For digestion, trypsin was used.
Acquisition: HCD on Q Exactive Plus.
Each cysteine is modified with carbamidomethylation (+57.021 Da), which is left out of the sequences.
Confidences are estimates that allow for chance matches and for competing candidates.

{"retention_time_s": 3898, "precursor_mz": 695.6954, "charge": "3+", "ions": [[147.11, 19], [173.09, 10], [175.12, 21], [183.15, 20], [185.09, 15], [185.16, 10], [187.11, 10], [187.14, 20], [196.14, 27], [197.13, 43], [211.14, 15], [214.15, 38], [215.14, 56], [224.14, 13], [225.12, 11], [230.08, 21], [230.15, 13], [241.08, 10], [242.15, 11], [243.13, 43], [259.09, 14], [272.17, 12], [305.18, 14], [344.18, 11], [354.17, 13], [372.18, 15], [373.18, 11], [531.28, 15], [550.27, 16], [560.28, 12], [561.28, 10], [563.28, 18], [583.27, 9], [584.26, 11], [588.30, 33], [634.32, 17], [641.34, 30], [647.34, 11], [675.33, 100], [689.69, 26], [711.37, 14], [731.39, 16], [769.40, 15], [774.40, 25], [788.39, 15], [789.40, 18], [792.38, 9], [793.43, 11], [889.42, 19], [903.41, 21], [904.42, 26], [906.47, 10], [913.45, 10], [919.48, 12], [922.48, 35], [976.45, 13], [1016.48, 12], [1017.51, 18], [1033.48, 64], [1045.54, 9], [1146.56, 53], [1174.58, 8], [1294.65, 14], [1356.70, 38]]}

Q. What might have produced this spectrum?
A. QIEETKPLLGSDVSGPEGTK, probability 0.99

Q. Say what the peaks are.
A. {"y1": 147.11, "internal-PL-CO": 183.15, "internal-VS": 187.11, "internal-PL": 211.14, "a2": 214.15, "internal-IE-CO": 215.14, "b2-H2O": 224.14, "b2-NH3": 225.12, "y2-H2O": 230.15, "internal-EE-H2O": 241.08, "b2": 242.15, "internal-IE": 243.13, "internal-EE": 259.09, "y3": 305.18, "b3-NH3": 354.17, "internal-IEE": 372.18, "y5": 531.28, "b5-H2O": 583.27, "b5-NH3": 584.26, "y6": 588.30, "b12-H2O^2+": 647.34, "y7": 675.33, "precursor-H2O^3+": 689.69, "b6-H2O": 711.37, "b15-NH3^2+": 769.40, "y8": 774.40, "y16^2+": 793.43, "y9": 889.42, "y18-H2O^2+": 913.45, "y10": 976.45, "y11": 1033.48, "y12": 1146.56, "b12-NH3": 1294.65, "y14": 1356.70}

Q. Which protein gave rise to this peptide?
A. C-Maf-inducing protein (Cmip, Q9D486), residues 14 to 33.